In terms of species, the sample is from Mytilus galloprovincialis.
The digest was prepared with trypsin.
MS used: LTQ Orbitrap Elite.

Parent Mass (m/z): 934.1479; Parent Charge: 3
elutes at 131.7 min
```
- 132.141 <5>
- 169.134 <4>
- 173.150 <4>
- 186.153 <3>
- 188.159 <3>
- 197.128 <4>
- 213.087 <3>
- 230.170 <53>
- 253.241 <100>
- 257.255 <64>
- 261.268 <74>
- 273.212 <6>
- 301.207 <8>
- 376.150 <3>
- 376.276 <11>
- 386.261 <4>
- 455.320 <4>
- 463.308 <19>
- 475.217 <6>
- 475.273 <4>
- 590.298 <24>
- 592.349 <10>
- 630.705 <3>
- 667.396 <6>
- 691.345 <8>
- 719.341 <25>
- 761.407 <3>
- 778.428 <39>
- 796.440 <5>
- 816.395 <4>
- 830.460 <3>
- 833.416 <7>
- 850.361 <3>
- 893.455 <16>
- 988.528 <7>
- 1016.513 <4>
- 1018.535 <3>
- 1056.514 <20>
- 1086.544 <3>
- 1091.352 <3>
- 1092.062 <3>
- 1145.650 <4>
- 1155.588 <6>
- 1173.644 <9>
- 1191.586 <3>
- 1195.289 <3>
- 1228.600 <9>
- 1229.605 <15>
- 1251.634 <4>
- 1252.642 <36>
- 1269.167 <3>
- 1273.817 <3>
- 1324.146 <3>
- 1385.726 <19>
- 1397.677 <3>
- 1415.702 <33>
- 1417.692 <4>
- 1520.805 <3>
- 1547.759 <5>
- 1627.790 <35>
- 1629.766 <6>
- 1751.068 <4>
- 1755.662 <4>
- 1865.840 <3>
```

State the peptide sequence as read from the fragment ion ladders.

The 3+ precursor ion, m/z 934.1479, has neutral mass 2799.422 Da.

y-ion ladder, read starting at the C-terminus, from H2O plus a proton (19.018):
y1 376.276: +357.258 = K(+229.16)
y2 463.308: +87.032 = S
y3 592.349: +129.041 = E
y4 778.428: +186.079 = W
y5 893.455: +115.027 = D
y6 1056.514: +163.059 = Y
y7 1155.588: +99.074 = V
y8 1252.642: +97.054 = P
y9 1415.702: +163.060 = Y
y11 1627.790: +212.088 = a gap that could be D + P
MH+ minus the last y ion: 1172.64 = an unread stretch

Reading from the N-terminal end, the b series starts at a proton (1.007):
b1 301.207: +300.200 = A with the terminal +229.16
b3 475.273: +174.066 = tentatively S + S
b4 590.298: +115.025 = D
b5 719.341: +129.043 = E
b6 816.395: +97.054 = P
b7 1173.644: +357.249 = K(+229.16)
b9 1385.726: +212.082 = a gap that could be D + P

These singly charged ions give only part of the sequence: [TMT6plex]-A[gap 174.066]DEPK[TMT6plex][gap 212.082]YPVYDWESK[TMT6plex].

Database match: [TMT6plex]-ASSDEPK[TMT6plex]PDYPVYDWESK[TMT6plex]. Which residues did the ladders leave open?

The gap of 174.066 is SS, calculated 174.064.
The gap of 212.082 is PD, calculated 212.080.
Calculated mass 2799.421 Da; observed 2799.422 Da.

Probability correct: 99%
Annotated peaks:
376.276: y(1)
463.308: y(2)
592.349: y(3)
778.428: y(4)
893.455: y(5)
1056.514: y(6)
1155.588: y(7)
1252.642: y(8)
1415.702: y(9)
1627.790: y(11)
301.207: b(1)
475.273: b(3)
590.298: b(4)
719.341: b(5)
816.395: b(6)
1173.644: b(7)
1385.726: b(9)
761.407: y(4)-17
273.212: a(1)
691.345: a(5)
1145.650: a(7)
169.134: internal-PV-28
197.128: internal-PV
213.087: internal-PD
376.150: internal-PDY
455.320: internal-PK[TMT6plex]
475.217: internal-DYPV
667.396: internal-PK[TMT6plex]PD
830.460: internal-PK[TMT6plex]PDY
230.170: cleaved tag